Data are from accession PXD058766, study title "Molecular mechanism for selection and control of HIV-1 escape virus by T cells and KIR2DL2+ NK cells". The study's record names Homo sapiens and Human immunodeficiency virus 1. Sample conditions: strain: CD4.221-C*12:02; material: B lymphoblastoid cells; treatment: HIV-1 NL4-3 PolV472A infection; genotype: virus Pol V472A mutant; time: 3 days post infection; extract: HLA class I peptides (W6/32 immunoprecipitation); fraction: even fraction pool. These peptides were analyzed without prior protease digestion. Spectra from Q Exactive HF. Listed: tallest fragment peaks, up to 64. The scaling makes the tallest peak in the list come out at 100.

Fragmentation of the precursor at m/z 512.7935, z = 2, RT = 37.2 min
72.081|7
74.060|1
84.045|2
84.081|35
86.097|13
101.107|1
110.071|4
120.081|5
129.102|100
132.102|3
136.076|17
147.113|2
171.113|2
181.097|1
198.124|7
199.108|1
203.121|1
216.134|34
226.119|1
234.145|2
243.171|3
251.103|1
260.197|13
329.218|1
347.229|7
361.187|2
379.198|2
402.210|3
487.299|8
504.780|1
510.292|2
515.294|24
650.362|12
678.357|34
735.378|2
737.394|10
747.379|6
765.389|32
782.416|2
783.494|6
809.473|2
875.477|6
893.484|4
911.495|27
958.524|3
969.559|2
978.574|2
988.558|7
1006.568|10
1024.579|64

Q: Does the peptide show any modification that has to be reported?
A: No, none to report.

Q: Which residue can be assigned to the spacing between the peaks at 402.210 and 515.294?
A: The observed gap, 113.084, agrees with the residue mass of leucine or isoleucine (L/I), 113.084.

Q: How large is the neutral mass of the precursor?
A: Mass (neutral) 1023.572 Da, computed as (m/z − 1.00728) × 2.

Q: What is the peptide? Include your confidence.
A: RASSIYSKL (prob. 0.99)

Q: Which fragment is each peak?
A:
immonium K-17 84.081
immonium L/I 86.097
immonium K 101.107
y1 132.102
immonium Y 136.076
y2-17 243.171
y2 260.197
y3-18 329.218
y3 347.229
YSK-18 internal 361.187
YSK internal 379.198
b4 402.210
a5 487.299
y4 510.292
b5 515.294
a6 650.362
b6 678.357
a7 737.394
b7-18 747.379
b7 765.389
b8-18 875.477
b8 893.484
precursor 1024.579